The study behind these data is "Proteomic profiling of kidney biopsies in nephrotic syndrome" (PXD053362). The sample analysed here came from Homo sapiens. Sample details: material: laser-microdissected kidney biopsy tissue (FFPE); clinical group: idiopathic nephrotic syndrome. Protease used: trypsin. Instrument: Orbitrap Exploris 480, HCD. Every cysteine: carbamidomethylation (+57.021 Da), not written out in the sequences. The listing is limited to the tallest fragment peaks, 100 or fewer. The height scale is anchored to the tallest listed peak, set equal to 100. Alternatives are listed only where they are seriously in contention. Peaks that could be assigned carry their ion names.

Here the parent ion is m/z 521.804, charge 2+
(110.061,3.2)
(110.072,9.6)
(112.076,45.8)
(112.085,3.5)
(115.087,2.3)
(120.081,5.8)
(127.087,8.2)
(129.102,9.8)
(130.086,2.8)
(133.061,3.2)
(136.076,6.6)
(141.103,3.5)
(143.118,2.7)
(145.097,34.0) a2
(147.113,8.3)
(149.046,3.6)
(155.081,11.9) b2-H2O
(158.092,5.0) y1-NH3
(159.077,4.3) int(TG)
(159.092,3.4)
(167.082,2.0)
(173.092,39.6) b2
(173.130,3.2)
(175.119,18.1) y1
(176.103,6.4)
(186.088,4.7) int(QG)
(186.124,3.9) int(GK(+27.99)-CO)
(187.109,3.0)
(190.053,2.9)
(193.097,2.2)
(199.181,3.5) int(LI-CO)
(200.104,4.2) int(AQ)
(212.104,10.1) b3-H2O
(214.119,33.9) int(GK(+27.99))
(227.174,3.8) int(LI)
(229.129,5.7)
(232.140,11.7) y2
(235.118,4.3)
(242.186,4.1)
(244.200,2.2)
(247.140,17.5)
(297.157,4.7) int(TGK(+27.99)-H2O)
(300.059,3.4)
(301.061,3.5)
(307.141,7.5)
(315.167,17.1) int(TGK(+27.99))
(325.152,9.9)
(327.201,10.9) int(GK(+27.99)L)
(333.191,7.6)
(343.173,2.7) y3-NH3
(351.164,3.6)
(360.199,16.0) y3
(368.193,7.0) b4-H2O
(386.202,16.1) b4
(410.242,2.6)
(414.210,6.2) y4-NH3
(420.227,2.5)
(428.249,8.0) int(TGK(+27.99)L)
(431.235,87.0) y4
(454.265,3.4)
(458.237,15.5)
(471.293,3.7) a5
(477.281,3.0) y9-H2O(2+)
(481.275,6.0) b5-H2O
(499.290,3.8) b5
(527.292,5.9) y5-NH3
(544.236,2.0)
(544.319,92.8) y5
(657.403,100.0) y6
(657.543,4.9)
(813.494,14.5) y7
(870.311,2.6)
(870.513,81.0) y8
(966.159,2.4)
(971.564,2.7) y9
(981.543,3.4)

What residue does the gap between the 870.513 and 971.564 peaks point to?
Delta = 101.051; match: threonine (T) (residue mass 101.048).

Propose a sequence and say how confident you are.
ATGK(+27.99)LIAQGR
Confidence: highly likely, 90%

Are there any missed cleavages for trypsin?
None.

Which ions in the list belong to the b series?
b2, b4 and b5.

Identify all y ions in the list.
y1, y2, y3, y4, y5, y6, y7, y8 and y9.